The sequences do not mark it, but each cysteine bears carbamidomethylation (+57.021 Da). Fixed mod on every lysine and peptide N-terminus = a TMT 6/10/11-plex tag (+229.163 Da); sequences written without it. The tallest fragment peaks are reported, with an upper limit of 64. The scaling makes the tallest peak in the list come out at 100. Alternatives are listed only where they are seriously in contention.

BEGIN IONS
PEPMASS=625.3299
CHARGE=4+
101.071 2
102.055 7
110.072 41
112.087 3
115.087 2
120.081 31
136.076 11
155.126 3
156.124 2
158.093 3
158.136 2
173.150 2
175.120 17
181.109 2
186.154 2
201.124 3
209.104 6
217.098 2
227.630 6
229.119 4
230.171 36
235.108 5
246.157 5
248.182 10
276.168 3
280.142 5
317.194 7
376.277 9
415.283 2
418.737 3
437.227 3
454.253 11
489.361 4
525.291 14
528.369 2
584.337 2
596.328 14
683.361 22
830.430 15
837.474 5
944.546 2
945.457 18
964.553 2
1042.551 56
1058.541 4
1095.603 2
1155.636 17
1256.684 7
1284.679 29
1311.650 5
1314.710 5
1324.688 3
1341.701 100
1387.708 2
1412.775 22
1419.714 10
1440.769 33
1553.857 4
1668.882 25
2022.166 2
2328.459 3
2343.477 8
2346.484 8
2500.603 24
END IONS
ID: QSRPGTADLEGVIDFSAAHAAR - very strong, 99%
Elemental formula: C104[13C]4H173N32[15N]O35; Calculated monoisotopic mass: 2497.2876 Da; Intensity explained: 81%; Source protein: Nucleic acid dioxygenase ALKBH1 (ALKBH1, Q13686); Protein positions: 32-53; Organism: Homo sapiens; Measured neutral mass: 2497.290 Da
Peak annotations: 101.071 = imm Q, 102.055 = imm E, 110.072 = imm H, 112.087 = imm R-NH3, 120.081 = imm F, 158.093 = y1-NH3, 175.120 = y1, 181.109 = int. AH-CO, 201.124 = int. DL-CO, 209.104 = int. AH, 217.098 = int. FS-H2O, 227.630 = y4^2, 229.119 = int. DL, 230.171 = tag ion, 235.108 = int. FS, 246.157 = y2, 280.142 = int. AAH, 317.194 = y3, 437.227 = y4-NH3, 454.253 = y4, 525.291 = y5, 584.337 = b3-NH3, 596.328 = y6, 683.361 = y7, 830.430 = y8, 945.457 = y9, 1042.551 = b8, 1058.541 = y10, 1155.636 = b9, 1256.684 = a10, 1284.679 = b10, 1341.701 = b11, 1412.775 = a12, 1440.769 = b12, 1553.857 = b13, 1668.882 = b14

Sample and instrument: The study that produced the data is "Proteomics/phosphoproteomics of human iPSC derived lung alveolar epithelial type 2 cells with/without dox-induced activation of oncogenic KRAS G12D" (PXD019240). Sampled organism(s): Homo sapiens. Experimental condition: strain: iPSC line with NKX2-1 GFP and SFTPC tdTomato reporters; material: iPSC-derived alveolar epithelial type 2 cells; genotype: doxycycline-inducible KRAS G12D in AAVS1; extract: whole proteome; tmt mix: doxycycline vs vehicle. Digestion: trypsin. Spectra were acquired on Q Exactive HF-X. Peaks come from MaxQuant's processed lists, in which most multiply charged fragments are given as 1+.